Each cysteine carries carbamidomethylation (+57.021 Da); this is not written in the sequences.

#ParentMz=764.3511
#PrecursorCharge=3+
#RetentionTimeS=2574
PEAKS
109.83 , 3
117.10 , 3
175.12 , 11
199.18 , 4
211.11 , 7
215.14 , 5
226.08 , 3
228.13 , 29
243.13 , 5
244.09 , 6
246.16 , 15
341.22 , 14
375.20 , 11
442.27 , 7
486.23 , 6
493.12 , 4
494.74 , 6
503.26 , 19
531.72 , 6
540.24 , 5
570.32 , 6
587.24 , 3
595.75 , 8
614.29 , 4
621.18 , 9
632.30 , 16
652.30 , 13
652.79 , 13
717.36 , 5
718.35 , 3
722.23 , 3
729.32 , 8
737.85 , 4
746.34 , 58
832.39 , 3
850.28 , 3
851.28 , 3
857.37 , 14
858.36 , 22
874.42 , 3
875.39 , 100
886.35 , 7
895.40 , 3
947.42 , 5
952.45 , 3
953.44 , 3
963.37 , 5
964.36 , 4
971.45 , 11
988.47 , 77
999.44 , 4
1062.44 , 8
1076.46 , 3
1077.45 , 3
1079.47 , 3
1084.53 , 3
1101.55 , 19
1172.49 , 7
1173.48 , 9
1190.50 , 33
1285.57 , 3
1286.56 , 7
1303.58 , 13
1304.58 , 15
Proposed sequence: VQLTQM(ox)DDDQLLENEQEAR (almost certain)
Mods: oxidation on M6 | Chemical formula: C92H151N27O39S | Monoisotopic mass: 2290.0383 Da | Explained intensity: 82% | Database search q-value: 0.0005 | Protein match: Condensin complex subunit 1 (dpy-28, Q9U2M1) | Location: 653-671 | Taxon: Caenorhabditis elegans | Measured neutral mass: 2290.031 Da | Order not shown by the fragments: V1-Q2
Labelled peaks: y1 (175.12), y2 (246.16), y3 (375.20), y4 (503.26), y5 (632.30), y6 (746.34), y7 (875.39), y8 (988.47), y8 2+ (494.74), y9 (1101.55), b2 (228.13), b3 (341.22), b4 (442.27), b5 (570.32), b6 (717.36), b7 (832.39), b8 (947.42), b9 (1062.44), b10 (1190.50), b11 (1303.58), y4-NH3 (486.23), y5-H2O (614.29), y6-NH3 (729.32), y7-H2O (857.37), y7-NH3 (858.36), y8-NH3 (971.45), y9-NH3 (1084.53), b2-NH3 (211.11), b10-H2O (1172.49), b10-NH3 (1173.48), b11-H2O (1285.57), b11-NH3 (1286.56), int LT (215.14), int LE (243.13), int DQ (244.09), int M(ox)DDD (493.12), b11 M+1 (1304.58)

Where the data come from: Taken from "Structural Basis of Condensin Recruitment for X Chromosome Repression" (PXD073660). Sample: Caenorhabditis elegans. The study asks how the C. elegans dosage compensation condensin IDC is recruited to the X chromosomes and identifies SDC-3 as an adaptor binding the DPY-27 elbow. Purified recombinant condensin IDC subcomplexes and SDC-3 fragments were cross-linked with BS3 and analysed by cross-linking mass spectrometry to support cryo-EM structural modelling. Conditions of this sample: treatment: BS3 cross-linking; dose: 0.5 mM BS3; extract: in-gel trypsin digest of cross-linked bands. Digestion was done with trypsin. Spectrometer: Orbitrap Ascend.